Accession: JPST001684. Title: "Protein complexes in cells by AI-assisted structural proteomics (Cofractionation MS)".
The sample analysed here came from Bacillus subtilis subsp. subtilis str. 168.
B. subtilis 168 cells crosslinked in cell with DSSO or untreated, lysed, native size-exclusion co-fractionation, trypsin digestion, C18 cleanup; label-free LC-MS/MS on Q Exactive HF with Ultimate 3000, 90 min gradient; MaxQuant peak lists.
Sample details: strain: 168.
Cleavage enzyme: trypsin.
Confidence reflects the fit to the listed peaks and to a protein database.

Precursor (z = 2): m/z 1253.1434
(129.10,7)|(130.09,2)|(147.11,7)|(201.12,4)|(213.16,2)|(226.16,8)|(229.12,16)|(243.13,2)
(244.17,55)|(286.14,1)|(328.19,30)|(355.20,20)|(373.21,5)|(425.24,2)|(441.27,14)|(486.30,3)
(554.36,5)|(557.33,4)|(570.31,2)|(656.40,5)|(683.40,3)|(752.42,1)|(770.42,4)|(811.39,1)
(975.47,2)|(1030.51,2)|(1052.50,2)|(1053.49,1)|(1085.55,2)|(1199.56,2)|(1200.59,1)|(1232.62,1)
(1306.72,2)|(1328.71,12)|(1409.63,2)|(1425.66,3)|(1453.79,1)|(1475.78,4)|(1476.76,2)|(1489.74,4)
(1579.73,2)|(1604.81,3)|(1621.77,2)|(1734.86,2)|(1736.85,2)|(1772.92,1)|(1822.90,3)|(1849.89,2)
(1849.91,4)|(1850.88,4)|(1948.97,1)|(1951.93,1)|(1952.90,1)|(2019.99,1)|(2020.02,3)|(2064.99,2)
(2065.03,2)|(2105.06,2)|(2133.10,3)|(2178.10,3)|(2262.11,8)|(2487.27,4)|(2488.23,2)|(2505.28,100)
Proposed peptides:
1) DLVILESMEFPEPVIDVAIEPK with a sodium ion in place of a proton (+21.982 Da) (unlocalised)	0.90
Source protein: Elongation factor G (fusA, P80868)
Location: 393-414
Organism: Bacillus subtilis
Neutral mass: 2504.272 Da
Peak assignments: 2505.28 = prec, 244.17 = y2, 328.19 = b3, 355.20 = y3-H2O, 229.12 = b2, 441.27 = b4, 2262.11 = b20, 226.16 = y2-H2O, 147.11 = y1, 129.10 = y1-H2O, 554.36 = b5, 656.40 = y6, 373.21 = y3, 557.33 = y5, 770.42 = b7, 201.12 = a2, 1604.81 = y14, 683.40 = b6, 1822.90 = y16, 1425.66 = b12, 2133.10 = b19, 486.30 = y4, 2178.10 = y19, 1052.50 = b9, 1734.86 = b15, 425.24 = int(PVID), 130.09 = y1-NH3, 1621.77 = b14, 2065.03 = y18, 213.16 = int(LV), 1306.72 = y12, 1199.56 = b10, 243.13 = int(LE), 1849.89 = b16, 1951.93 = y17, 2019.99 = b18, 1453.79 = y13, 1948.97 = b17, 752.42 = b7-H2O, 286.14 = int(DVA)